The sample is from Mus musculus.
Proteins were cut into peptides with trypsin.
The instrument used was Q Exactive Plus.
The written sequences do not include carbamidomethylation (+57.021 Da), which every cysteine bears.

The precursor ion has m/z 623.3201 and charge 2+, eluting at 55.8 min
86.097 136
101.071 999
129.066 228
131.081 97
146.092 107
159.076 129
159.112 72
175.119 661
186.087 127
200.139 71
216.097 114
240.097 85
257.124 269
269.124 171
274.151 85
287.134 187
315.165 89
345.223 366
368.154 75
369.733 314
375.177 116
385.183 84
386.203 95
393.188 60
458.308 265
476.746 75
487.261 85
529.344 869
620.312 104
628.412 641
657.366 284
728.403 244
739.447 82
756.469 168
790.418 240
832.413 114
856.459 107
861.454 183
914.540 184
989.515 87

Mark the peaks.
y1 175.119, y2 393.188, y4 620.312, y6 790.418, y7 861.454, y8 989.515, b2 129.066, b3 257.124, b4 385.183, y2-H2O 375.177, b3-NH3 240.097, b4-NH3 368.154, a2 101.071, imm. L/I 86.097

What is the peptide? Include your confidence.
AGQQAGLQVW(diox)R [90%]

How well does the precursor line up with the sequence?
The calculated value is m/z 623.3204, and the resulting error is -0.4 ppm.

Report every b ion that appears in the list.
b2, b3 and b4.

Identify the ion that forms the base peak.
m/z 101.071: a2, the first 2 residues (AG), charge 1+, minus CO.

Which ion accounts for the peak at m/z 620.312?
That's y4 at m/z 620.312, in other words the last 4 residues (QVWR), charge 1+.